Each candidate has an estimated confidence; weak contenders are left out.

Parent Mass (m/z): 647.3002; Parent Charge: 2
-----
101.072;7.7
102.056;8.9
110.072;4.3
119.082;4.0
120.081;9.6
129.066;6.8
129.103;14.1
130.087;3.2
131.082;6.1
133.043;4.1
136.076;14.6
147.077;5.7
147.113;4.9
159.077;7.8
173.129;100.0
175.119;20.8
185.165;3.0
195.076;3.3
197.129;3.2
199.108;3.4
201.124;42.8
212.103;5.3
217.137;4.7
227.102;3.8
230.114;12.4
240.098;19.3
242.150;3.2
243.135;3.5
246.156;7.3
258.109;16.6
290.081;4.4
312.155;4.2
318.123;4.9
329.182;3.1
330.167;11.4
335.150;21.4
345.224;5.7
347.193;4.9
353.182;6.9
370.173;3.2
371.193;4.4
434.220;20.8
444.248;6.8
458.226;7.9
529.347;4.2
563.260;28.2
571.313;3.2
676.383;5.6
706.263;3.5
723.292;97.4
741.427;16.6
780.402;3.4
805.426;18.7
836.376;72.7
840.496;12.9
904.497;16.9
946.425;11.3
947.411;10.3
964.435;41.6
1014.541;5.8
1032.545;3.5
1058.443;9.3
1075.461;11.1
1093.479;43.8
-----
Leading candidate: SLEQLC(cam)EVC(cam)R (99%)
Chemical formula: C51H88N16O19S2
Calculated monoisotopic mass: 1292.5853 Da
Precursor mass error: +0.4 ppm
Explained intensity: 73%
Cleavages seen: 8 of 9
Source protein: Uncharacterized protein (Tb07.27M11.720, Q57WQ8)
Position in protein: 1251-1260
Taxon: Trypanosoma brucei
Residues the ladder does not order: S1-L2
Peak identities: 173.13 (a2); 723.29 (y5); 836.38 (y6); 1093.48 (y8); 201.12 (b2); 964.44 (y7); 563.26 (y4); 335.15 (y2); 434.22 (y3); 175.12 (y1); 240.10 (int EQ-H2O); 258.11 (int EQ); 230.11 (int EQ-CO); 330.17 (b3); 946.43 (y7-H2O); 1075.46 (y8-H2O); 947.41 (y7-NH3); 102.06 (imm. E); 458.23 (b4); 101.07 (imm. Q); 353.18 (int LEQ-H2O); 318.12 (y2-NH3); 290.08 (int C(cam)E); 371.19 (int LEQ); 312.16 (b3-H2O); 133.04 (imm. C(cam)); 706.26 (y5-NH3); 243.14 (int LE); 242.15 (int QL); 571.31 (b5)

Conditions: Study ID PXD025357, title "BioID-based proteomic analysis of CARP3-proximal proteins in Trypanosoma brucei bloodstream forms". The sample under study is from Trypanosoma brucei. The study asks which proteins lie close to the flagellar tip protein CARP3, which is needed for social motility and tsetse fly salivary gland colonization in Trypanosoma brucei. Experimental condition: material: cells; time: bloodstream form. Protein digestion was performed with trypsin. Acquired on Q Exactive. Fragment m/z values are singly charged equivalents where a charge could be assigned, and as recorded otherwise.